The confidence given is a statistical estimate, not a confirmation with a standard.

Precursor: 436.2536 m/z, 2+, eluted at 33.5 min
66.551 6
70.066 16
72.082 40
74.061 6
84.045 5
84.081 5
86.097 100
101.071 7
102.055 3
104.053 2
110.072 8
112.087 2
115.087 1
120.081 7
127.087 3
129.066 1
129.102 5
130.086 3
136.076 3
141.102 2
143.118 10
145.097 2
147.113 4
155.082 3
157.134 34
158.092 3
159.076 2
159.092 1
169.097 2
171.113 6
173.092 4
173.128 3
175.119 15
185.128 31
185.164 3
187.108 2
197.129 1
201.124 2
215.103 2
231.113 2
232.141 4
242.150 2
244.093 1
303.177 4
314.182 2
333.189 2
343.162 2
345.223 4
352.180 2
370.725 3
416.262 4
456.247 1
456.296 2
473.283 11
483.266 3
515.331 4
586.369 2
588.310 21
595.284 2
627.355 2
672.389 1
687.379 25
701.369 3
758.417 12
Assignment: LAVDQLGR
Conf.: confident, 99%
Modifications: none
Elemental formula: C37H66N12O12
Theoretical neutral mass: 870.4923 Da
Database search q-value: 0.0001
Precursor neutral mass: 870.493 Da
Stretches of unproven order: none
Fragment assignments: 175.119 [y(1)], 232.141 [y(2)], 345.223 [y(3)], 473.283 [y(4)], 588.310 [y(5)], 687.379 [y(6)], 758.417 [y(7)], 185.128 [b(2)], 158.092 [y(1)-17], 157.134 [a(2)], 143.118 [int. AV-28], 171.113 [int. AV], 187.108 [int. VD-28], 215.103 [int. VD], 242.150 [int. QL], 244.093 [int. DQ], 343.162 [int. VDQ], 456.247 [int. VDQL], 72.082 [imm V], 84.045 [imm Q-17], 86.097 [imm L/I], 101.071 [imm Q], 112.087 [imm R-17]

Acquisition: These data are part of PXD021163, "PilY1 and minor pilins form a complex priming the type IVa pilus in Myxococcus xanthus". The sample is from Myxococcus xanthus DK 1622. Recorded for this sample: strain: DK1622 derivative. Protease for the digest: trypsin. The measurements were made on Q Exactive.